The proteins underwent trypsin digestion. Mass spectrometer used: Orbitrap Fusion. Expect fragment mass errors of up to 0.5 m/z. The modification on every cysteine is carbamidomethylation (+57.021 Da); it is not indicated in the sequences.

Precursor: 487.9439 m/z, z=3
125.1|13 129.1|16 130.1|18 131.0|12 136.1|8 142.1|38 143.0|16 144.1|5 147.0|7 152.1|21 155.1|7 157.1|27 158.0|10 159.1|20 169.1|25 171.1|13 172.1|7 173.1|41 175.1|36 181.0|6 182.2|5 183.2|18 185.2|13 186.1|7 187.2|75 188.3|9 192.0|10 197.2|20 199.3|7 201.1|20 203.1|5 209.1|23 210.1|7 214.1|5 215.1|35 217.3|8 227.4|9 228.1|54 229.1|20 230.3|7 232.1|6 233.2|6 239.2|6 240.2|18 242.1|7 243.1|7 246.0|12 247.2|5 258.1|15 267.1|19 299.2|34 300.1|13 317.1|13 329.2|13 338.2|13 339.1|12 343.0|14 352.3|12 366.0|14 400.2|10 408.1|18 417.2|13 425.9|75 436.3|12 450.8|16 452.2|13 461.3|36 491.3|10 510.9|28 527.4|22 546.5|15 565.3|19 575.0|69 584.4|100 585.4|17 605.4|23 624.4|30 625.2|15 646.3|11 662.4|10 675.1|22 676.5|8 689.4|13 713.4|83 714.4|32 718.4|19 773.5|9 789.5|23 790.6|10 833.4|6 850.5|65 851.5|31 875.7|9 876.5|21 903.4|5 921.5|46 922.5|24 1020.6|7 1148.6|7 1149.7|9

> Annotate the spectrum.
175.1  y1
246.0  y2
317.1  y3
159.1  y3++
527.4  y5
584.4  y6
713.4  y7
850.5  y8
425.9  y8++
921.5  y9
461.3  y9++
1020.6  y10
510.9  y10++
546.5  y11++
1148.6  y12
575.0  y12++
624.4  y13++
675.1  y14++
215.1  b2
157.1  y1-H2O
228.1  y2-H2O
299.2  y3-H2O
903.4  y9-H2O
197.2  b2-H2O
187.2  a2
585.4  y6 iso1
714.4  y7 iso1
851.5  y8 iso1
922.5  y9 iso1

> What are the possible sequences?
LTVGAVAHEGPIAAR, 0.99

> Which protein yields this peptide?
Dihydroorotase (pyrC, I7GAC5), residues 191 to 205.